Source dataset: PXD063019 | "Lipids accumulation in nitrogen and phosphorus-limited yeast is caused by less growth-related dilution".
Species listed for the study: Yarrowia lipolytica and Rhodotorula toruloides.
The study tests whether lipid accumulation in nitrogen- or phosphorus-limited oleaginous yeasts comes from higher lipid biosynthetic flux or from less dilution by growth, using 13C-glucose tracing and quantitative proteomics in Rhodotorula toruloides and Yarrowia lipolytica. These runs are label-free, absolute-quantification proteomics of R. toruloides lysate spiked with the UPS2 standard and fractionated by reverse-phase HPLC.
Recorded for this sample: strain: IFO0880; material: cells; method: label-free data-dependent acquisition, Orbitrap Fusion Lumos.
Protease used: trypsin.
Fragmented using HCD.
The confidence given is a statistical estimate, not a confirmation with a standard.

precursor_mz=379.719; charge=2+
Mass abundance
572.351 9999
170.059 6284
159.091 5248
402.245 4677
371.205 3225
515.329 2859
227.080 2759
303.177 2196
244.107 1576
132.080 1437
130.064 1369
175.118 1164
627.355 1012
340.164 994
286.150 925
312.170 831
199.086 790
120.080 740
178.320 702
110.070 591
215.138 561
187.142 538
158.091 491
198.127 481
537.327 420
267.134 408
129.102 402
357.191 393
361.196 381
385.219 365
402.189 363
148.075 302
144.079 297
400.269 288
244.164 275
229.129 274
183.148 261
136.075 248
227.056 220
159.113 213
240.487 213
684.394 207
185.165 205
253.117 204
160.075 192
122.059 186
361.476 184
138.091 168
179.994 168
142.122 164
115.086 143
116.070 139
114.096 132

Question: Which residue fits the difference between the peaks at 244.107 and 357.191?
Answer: The gap comes to 113.084. The residue that fits is leucine or isoleucine (L/I), residue mass 113.084.

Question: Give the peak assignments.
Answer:
158.091 → y1-NH3
159.091 → immonium W
175.118 → y1
229.129 → y2-NH3
244.107 → b2
286.150 → y3-NH3
303.177 → y3
357.191 → b3
371.205 → p-NH3²⁺
385.219 → y4-NH3
402.245 → y4
515.329 → y5
572.351 → y6

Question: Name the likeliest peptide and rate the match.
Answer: WGLVGAR
Match probability: 99%

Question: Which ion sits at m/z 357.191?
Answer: m/z 357.191 = b3; the first 3 residues (WGL), charge 1+.

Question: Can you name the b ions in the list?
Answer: b2 and b3.